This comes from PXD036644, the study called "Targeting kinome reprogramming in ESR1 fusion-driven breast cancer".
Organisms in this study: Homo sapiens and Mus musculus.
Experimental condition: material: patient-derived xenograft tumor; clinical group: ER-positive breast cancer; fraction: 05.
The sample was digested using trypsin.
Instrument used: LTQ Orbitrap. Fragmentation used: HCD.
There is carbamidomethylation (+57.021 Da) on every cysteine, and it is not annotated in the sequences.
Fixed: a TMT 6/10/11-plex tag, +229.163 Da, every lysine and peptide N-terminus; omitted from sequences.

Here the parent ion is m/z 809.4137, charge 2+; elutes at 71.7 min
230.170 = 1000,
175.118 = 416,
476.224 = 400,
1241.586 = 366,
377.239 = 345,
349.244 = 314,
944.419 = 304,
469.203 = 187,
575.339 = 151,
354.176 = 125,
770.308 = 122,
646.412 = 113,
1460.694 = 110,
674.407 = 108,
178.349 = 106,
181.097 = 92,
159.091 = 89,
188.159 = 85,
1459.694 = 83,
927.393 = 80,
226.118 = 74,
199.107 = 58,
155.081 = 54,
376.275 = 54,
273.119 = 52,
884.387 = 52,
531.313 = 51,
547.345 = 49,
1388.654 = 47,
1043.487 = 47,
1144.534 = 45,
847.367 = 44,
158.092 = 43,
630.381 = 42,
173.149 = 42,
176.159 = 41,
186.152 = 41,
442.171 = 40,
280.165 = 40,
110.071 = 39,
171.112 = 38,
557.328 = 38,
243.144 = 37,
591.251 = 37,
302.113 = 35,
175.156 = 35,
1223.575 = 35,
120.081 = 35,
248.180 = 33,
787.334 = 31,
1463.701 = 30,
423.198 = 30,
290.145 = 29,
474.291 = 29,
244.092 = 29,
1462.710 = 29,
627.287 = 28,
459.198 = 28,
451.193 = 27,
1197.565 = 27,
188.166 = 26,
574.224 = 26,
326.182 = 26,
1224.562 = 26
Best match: FPTVPGAQDWDR, probability 99%
Mods: only the fixed ones
Elemental formula: C71[13C]4H109N18[15N]O21
Calculated mass: 1616.8150 Da
Explained intensity: 78%
Backbone bonds with an ion: 9 of 11
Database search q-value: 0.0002
Protein: Extended synaptotagmin-1 (Esyt1, Q3U7R1)
Taxon: Mus musculus
Identified fragments: immonium F at 120.081, int. PG at 155.081, y1-17 at 158.092, immonium W at 159.091, int. PT-28 at 171.112, y1 at 175.118, int. PT-18 at 181.097, int. PT at 199.107, int. PGA at 226.118, tag ion at 230.170, int. QD at 244.092, y2-17 at 273.119, y2 at 290.145, int. DW at 302.113, a1 at 349.244, int. PGAQ at 354.176, b1 at 377.239, y3-17 at 459.198, int. PGAQD at 469.203, b2 at 474.291, y3 at 476.224, a3 at 547.345, b3-18 at 557.328, y4-17 at 574.224, b3 at 575.339, y4 at 591.251, a4 at 646.412, b4 at 674.407, y7 at 847.367, y8-17 at 927.393, y8 at 944.419, y9 at 1043.487, y10 at 1144.534, y11-18 at 1223.575, y11-17 at 1224.562, y11 at 1241.586